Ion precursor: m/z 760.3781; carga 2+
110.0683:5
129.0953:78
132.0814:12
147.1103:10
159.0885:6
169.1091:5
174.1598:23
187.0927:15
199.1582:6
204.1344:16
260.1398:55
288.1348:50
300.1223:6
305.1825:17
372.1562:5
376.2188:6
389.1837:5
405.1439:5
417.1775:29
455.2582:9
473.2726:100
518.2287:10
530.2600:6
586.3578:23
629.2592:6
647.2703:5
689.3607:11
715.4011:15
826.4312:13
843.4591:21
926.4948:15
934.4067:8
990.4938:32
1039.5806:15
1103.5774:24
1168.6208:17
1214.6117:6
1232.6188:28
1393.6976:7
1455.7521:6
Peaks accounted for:
mz,ion
204.1344,y2
260.1398,a2
288.1348,b2
305.1825,y3
376.2188,y4
389.1837,a3
405.1439,internal M[+15.9949]QE
417.1775,b3
455.2582,y5-H2O
473.2726,y5
518.2287,internal ELM[+15.9949]Q
530.2600,b4
586.3578,y6
715.4011,y7
826.4312,y8-NH3
843.4591,y8
926.4948,y9-CH4SO
934.4067,b7
990.4938,y9
1039.5806,y10-CH4SO
1103.5774,y10
1168.6208,y11-CH4SO
1214.6117,y11-H2O
1232.6188,y11
Top hit: TWELM[+15.9949]QELPATGK (0.99)
Formula: C67H106N16O22S
Share of listed intensity explained: 72%
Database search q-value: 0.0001
Order not shown by the fragments: T1-W2, G12-K13

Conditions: Peptides were produced with trypsin as the protease.